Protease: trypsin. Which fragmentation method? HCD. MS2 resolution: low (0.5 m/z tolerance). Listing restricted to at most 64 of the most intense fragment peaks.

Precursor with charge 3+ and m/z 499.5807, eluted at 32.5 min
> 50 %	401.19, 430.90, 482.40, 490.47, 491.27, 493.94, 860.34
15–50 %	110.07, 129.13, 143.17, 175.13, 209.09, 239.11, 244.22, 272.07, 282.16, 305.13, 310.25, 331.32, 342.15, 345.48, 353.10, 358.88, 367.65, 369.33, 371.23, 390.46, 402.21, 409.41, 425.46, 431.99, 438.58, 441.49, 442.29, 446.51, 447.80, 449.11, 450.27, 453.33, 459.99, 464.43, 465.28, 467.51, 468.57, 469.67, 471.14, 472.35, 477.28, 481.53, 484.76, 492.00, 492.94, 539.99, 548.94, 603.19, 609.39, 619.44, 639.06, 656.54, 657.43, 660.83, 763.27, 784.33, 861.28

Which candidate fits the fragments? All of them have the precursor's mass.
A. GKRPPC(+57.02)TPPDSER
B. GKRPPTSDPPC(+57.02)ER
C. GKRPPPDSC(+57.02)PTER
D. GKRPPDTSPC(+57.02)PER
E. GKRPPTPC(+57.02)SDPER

The answer is E. Matched b and y ions per candidate: 7 for A, 8 for B, 5 for C, 7 for D and 13 for E.

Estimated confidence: firm, 99%
Assigned peaks:
* 175.13 = y1
* 401.19 = y3
* 603.19 = y5
* 763.27 = y6
* 860.34 = y7
* 430.90 = y7^2
* 481.53 = y8^2
* 656.54 = y11^2
* 342.15 = b3
* 367.65 = b7^2
* 447.80 = b8^2
* 491.27 = b9^2
* 548.94 = b10^2
* 358.88 = b7-H2O^2
* 493.94 = precursor-H2O^3
* 402.21 = y3+i
* 861.28 = y7+i